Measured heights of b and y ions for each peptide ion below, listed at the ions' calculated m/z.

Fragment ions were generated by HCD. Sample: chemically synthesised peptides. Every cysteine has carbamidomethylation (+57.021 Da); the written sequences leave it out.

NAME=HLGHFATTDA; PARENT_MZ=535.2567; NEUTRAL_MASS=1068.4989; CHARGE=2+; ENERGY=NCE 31
       m/z  rel. int. Annotation
================================
   205.082        350         y2
   251.150        270         b2
   296.653        370       b5++
   306.130        190         y3
   308.172         50         b3
   332.172        579       b6++
   382.696        400       b7++
   407.177         80         y4
   433.219        150       b8++
   445.231        380         b4
   490.733        999       b9++
   592.299        260         b5
   663.336        410         b6
   764.384        150         b7
   819.363         90         y8
   865.432         50         b8

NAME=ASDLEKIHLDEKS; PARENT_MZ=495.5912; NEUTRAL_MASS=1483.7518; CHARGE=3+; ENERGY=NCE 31
       m/z  rel. int. Annotation
================================
   106.050        120         y1
   159.076        440         b2
   234.145        180         y2
   274.103        260         b3
   363.187        280         y3
   364.682        110       y6++
   421.224         30       y7++
   447.738        110       b8++
   478.214        220         y4
   485.272        190       y8++
   504.280         70       b9++
   549.793        400       y9++
   561.793        190      b10++
   591.298        250         y5
   606.335        500      y10++
   626.314        100      b11++
   663.849        999      y11++
   690.362        110      b12++
   707.365        589      y12++
   728.357        240         y6
   757.409         70         b7
   841.441        130         y7
   969.536         70         y8
  1098.579         40         y9

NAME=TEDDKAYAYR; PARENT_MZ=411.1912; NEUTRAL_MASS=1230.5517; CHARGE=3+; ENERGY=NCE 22
       m/z  rel. int. Annotation
================================
   175.119         10         y1
   231.098        160         b2
   286.645         20       y4++
   330.645         20       b6++
   338.182         50         y2
   346.124         20         b3
   386.211         70       y6++
   409.219        140         y3
   412.177         20       b7++
   443.725        150       y7++
   461.151         10         b4
   501.238        999       y8++
   565.759        450       y9++
   572.283        150         y4
   643.320        120         y5
   660.284         20         b6

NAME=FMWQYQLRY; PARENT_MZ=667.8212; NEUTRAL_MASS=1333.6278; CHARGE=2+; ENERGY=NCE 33
       m/z  rel. int. Annotation
================================
   182.081         50         y1
   279.116        130         b2
   338.182        100         y2
   451.266        100         y3
   465.195         50         b3
   528.767         30       y7++
   579.325        270         y4
   593.254         20         b4
   742.388        839         y5
   756.317         10         b5
   870.447        709         y6
  1056.526        999         y7
  1187.567        110         y8

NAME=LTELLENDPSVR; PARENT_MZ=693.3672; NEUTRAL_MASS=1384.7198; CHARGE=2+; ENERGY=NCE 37
       m/z  rel. int. Annotation
================================
   175.119         90         y1
   215.139        140         b2
   274.187         10         y2
   344.182        150         b3
   457.266         40         b4
   458.272        999         y4
   573.299         30         y5
   687.342        100         y6
   816.385        210         y7
   929.469        200         y8
  1042.553         90         y9
  1171.595         70        y10
  1272.643         10        y11

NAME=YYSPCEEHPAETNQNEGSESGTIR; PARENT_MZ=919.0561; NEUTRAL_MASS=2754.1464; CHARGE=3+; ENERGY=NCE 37
       m/z  rel. int. Annotation
================================
   175.119        300         y1
   288.203         80         y2
   327.134        529         b2
   389.251         60         y3
   414.166        140         b3
   446.272        170         y4
   533.304        509         y5
   662.347        200         y6
   671.249         10         b5
   682.267         30      b11++
   749.379        210         y7
   806.400        999         y8
   845.387         50      y16++
   913.917         30      y17++
   935.443        380         y9
  1049.486        400        y10
  1066.393         40         b8
  1122.975         20      y20++
  1171.501         90      y21++
  1177.544        110        y11
  1215.017         60      y22++
  1234.483         20        b10
  1291.587         80        y12
  1363.526         20        b11
  1392.635        110        y13
  1521.678         80        y14
  1578.617         20        b13
  1592.715         70        y15
  1689.767        380        y16
  1826.826         30        y17

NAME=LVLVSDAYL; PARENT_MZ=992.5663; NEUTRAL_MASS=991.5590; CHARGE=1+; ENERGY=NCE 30
       m/z  rel. int. Annotation
================================
   213.160        999         b2
   295.165        130         y2
   326.244        979         b3
   366.202         20         y3
   425.312        180         b4
   512.344         40         b5
   627.371         90         b6
   667.330         10         y6
   698.408        110         b7
   861.472         20         b8

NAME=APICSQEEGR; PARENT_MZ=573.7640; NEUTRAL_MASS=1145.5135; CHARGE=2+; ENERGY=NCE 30
       m/z  rel. int. Annotation
================================
   169.097        340         b2
   175.119         20         y1
   232.140        100         y2
   282.181        110         b3
   361.183         70         y3
   433.177         50       y7++
   442.212         80         b4
   489.719         60       y8++
   490.226         90         y4
   529.244         50         b5
   538.245        999       y9++
   618.284         90         y5
   705.316        440         y6
   786.345         20         b7
   865.347        959         y7
   915.388         20         b8
   978.431        460         y8
  1075.484         30         y9

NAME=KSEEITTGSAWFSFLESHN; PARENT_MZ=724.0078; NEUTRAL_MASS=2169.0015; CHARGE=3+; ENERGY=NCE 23
       m/z  rel. int. Annotation
================================
   133.061        190         y1
   270.120         90         y2
   357.152        170         y3
   373.677         70       y6++
   417.193         50       y7++
   467.230         40       b9++
   474.219         30         b4
   486.194        340         y4
   490.727        220       y8++
   502.748         40      b10++
   583.767        190       y9++
   587.304        160         b5
   595.788        300      b11++
   599.278        460         y5
   669.322        180      b12++
   688.351         80         b6
   712.838         80      b13++
   746.347        360         y6
   786.372         60      b14++
   789.399         50         b7
   792.360         40      y14++
   833.379        999         y7
   846.420         50         b8
   933.452        120         b9
   980.447        559         y8
  1004.490        729        b10
  1166.526        150         y9
  1190.569        340        b11

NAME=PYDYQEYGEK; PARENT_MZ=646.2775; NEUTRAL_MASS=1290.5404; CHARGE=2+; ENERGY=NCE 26
       m/z  rel. int. Annotation
================================
   147.113         60         y1
   261.123        280         b2
   333.177        100         y3
   376.150        260         b3
   496.240        130         y4
   539.214         50         b4
   597.751         40       y9++
   625.283        120         y5
   667.272         50         b5
   753.341        130         y6
   796.315         40         b6
   916.405        260         y7
   959.378         30         b7
  1016.400         10         b8
  1031.432        999         y8
  1145.442         30         b9
  1194.495        589         y9

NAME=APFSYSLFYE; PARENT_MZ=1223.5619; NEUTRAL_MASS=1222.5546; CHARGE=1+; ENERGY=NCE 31
       m/z  rel. int. Annotation
================================
   169.097        981         b2
   311.124        714         y2
   316.166        696         b3
   403.198        999         b4
   566.261        446         b5
   653.293        945         b6
   766.377        660         b7
   913.445        464         b8

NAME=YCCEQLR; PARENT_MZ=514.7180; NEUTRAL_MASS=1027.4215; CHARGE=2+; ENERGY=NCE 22
       m/z  rel. int. Annotation
================================
   175.119         80         y1
   288.203         60         y2
   324.101        519         b2
   353.171         20       y5++
   416.262         70         y3
   433.186        470       y6++
   484.132         60         b3
   545.304        160         y4
   613.174         20         b4
   705.335        999         y5
   741.233         20         b5
   854.317         20         b6
   865.365        160         y6

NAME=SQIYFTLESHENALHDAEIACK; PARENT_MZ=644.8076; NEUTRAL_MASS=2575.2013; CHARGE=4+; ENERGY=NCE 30
       m/z  rel. int. Annotation
================================
   147.113         90         y1
   216.098        999         b2
   307.143        120         y2
   329.182        160         b3
   378.181        120         y3
   472.219        130       y8++
   491.265         90         y4
   532.247         30     y14+++
   612.956         90     y16+++
   620.307         60         y5
   621.301         60      y11++
   629.295         20     b16+++
   646.639        190     y17+++
   685.822         50      y12++
   691.344        120         y6
   695.662        270     y18+++
   695.989        340     b18+++
   750.016        300     y19+++
   754.352        130      y13++
   787.711        100     y20+++
   797.868        270      y14++
   806.371        170         y7
   862.389        260      y15++
   918.931        230      y16++
   943.430        170         y8
   969.455        400      y17++
  1042.989        260      y18++
  1043.479        260      b18++
  1056.514         50         y9
  1124.521         80      y19++
  1241.594         30        y11